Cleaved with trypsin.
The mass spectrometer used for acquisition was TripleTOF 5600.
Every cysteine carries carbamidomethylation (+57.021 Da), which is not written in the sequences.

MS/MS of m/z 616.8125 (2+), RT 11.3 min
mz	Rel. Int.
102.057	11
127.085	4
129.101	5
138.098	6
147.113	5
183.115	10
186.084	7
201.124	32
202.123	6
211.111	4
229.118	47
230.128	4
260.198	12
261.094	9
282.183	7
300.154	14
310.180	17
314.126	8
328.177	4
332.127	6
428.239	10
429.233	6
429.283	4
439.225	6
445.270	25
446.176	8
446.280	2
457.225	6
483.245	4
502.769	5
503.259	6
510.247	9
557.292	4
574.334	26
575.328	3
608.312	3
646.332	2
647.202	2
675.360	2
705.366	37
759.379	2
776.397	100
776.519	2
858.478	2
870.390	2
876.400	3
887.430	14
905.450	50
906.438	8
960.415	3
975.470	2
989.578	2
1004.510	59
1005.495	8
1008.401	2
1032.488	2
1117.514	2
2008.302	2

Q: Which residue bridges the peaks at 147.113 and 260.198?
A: Gap of 113.085 observed, consistent with residue mass 113.084 for leucine or isoleucine (L/I).

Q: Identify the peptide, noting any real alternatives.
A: EVVEAMEGQLK
Confidence: 99%
Close rivals: none close

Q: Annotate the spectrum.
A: 102.057: a1; 129.101: y1-H2O; 147.113: y1; 201.124: a2; 211.111: b2-H2O; 229.118: b2; 260.198: y2; 300.154: internal-VEA; 310.180: b3-H2O; 332.127: internal-EAM; 429.233: a4; 439.225: b4-H2O; 445.270: y4; 457.225: b4; 510.247: b5-H2O; 557.292: y5-NH3; 608.312: parent-NH3++; 705.366: y6; 759.379: y7-NH3; 776.397: y7; 887.430: y8-H2O; 905.450: y8; 1004.510: y9

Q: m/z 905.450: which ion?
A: The peak at m/z 905.450 belongs to y8, i.e. the last 8 residues (EAMEGQLK), charge 1+.

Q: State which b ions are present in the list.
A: b2 and b4.

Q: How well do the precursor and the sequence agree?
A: Theory gives m/z 616.8132; the error is then -1.1 ppm.

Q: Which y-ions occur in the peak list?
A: y1, y2, y4, y6, y7, y8 and y9.